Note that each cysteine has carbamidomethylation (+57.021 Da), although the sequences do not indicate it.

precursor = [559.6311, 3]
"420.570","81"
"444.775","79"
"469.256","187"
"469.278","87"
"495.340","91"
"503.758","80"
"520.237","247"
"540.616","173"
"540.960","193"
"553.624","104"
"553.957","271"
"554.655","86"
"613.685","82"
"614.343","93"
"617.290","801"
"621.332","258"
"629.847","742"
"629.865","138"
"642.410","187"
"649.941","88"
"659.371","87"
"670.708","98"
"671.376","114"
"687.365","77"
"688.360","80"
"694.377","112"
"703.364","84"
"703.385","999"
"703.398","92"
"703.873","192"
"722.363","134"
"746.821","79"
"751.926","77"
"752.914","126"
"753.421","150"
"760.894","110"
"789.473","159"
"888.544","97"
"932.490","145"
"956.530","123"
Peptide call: GDVFFRPIKPTDER, probability 99%
Mods: none | Chemical formula: C76H117N21O22 | Error: +1.9 ppm | Bond coverage: 7 of 13 | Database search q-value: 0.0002 | Taxon: Candidatus Lokiarchaeum | Observed mass: 1675.871 Da
Peak labels: 469.26 -> y8-H2O++, 495.34 -> internal RPIK, 520.24 -> y4+, 553.62 -> parent-H2O+++, 553.96 -> parent-NH3+++, 617.29 -> y5+, 629.85 -> b11++, 687.37 -> b12++, 694.38 -> y11-H2O++, 703.39 -> y11++, 722.36 -> b6+, 752.91 -> y12++, 753.42 -> y12++ M+1

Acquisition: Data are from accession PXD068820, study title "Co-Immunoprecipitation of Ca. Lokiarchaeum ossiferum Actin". The sample derives from Candidatus Lokiarchaeum ossiferum. Experimental condition: material: formaldehyde-crosslinked cell lysate; treatment: anti-Lokiactin antibody pull-down; extract: immunoprecipitation, on-bead digest. Proteins were subjected to digestion with trypsin. Instrument: timsTOF HT.